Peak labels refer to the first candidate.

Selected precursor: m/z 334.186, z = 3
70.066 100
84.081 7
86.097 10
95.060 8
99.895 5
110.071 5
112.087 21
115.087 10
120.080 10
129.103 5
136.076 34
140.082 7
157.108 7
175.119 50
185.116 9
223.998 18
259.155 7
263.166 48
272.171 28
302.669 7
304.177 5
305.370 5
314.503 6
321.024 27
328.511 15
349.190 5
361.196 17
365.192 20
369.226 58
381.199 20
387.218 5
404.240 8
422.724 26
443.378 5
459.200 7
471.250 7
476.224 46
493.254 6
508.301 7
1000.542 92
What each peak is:
m/z 70.066: imm(P)
m/z 1000.542: precursor
m/z 369.226: y3
m/z 175.119: y1
m/z 263.166: y4++
m/z 476.224: b4
m/z 272.171: y2
m/z 422.724: y7++
m/z 112.087: imm(R-NH3)
m/z 365.192: b6++
m/z 361.196: b3
m/z 328.511: precursor-NH3+++
m/z 120.080: imm(F)
m/z 185.116: y3++
m/z 508.301: y4-NH3
m/z 459.200: b4-NH3
m/z 157.108: y1-H2O
m/z 349.190: y6++
m/z 304.177: b2
Ranking:
* RFGDRPPR (0.99)
Modified residues: none | Molecular formula: C43H69N17O11 | Cleavages seen: 7 of 7 | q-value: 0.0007 | Taxon: Verticillium dahliae | Neutral mass: 999.536 Da | Order not shown by the fragments: none

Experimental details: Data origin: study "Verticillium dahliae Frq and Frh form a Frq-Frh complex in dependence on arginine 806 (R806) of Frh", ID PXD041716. The sample comes from Verticillium dahliae JR2. Conditions of this sample: strain: JR2; material: mycelium; medium: simulated xylem medium; time: 2 days; extract: GFP pull-down eluate. The protein sample was treated with trypsin for digestion. Spectrometer: Q Exactive HF. Fragment peaks have been charge-reduced to 1+ wherever their charge could be determined.